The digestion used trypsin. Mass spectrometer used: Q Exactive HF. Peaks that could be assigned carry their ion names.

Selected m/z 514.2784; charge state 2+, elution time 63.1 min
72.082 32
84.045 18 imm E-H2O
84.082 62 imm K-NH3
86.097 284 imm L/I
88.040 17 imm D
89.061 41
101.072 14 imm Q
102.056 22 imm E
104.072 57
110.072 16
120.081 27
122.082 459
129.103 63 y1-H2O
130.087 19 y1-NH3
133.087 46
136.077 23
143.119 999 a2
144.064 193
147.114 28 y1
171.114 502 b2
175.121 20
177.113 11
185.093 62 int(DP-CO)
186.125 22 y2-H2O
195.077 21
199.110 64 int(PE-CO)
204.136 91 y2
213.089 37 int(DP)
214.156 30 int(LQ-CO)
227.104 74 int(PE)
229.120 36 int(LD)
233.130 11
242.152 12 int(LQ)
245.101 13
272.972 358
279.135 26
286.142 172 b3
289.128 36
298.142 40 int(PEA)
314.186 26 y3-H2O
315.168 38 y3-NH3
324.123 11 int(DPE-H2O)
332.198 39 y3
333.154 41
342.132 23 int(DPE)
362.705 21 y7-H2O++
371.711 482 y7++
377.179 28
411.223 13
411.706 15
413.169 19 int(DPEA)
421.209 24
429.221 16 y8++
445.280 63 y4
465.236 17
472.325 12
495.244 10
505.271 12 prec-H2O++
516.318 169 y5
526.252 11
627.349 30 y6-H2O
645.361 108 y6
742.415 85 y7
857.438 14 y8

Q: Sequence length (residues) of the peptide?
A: 10 amino acid residues.

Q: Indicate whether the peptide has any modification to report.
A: No reportable modification.

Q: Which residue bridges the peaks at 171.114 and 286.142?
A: The gap is 115.028, which matches aspartate (D), residue mass 115.027.

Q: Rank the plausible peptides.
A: GLDPEALQGK (prob. 99%)

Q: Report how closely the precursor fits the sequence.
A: Referenced to the computed m/z of 514.2746, the error is +7.5 ppm.